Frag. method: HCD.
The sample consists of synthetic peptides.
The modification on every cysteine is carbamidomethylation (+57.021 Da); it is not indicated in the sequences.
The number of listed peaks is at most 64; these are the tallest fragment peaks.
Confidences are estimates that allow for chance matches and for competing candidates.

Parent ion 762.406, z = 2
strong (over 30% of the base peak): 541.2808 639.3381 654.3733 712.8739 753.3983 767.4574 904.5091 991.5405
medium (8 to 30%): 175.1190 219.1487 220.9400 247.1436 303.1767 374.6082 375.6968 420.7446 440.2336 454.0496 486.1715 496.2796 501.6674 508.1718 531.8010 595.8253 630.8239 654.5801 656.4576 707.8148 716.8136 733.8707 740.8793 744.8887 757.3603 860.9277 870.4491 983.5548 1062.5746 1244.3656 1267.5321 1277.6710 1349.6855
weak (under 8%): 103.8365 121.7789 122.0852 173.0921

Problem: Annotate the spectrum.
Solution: 175.1190 -> y(1) | 303.1767 -> y(2) | 440.2336 -> y(3) | 541.2808 -> y(4) | 654.3733 -> y(5) | 767.4574 -> y(6) | 904.5091 -> y(7) | 991.5405 -> y(8) | 496.2796 -> y(8) 2+ | 1062.5746 -> y(9) | 531.8010 -> y(9) 2+ | 595.8253 -> y(10) 2+ | 1277.6710 -> y(11) | 639.3381 -> y(11) 2+ | 712.8739 -> y(12) 2+ | 247.1436 -> b(2) | 757.3603 -> b(7) | 870.4491 -> b(8) | 1349.6855 -> b(12) | 630.8239 -> y(11)-NH3 2+ | 219.1487 -> a(2) | 753.3983 -> precursor-H2O 2+

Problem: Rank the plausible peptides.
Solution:
1. VFSQASHLLTHQR [99%]

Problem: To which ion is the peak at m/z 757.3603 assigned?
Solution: Assignment for m/z 757.3603: b(7), i.e. the first 7 residues (VFSQASH), charge 1+.

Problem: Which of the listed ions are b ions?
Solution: b2, b7, b8 and b12.

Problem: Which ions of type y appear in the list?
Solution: y1, y2, y3, y4, y5, y6, y7, y8, y9, y10, y11 and y12.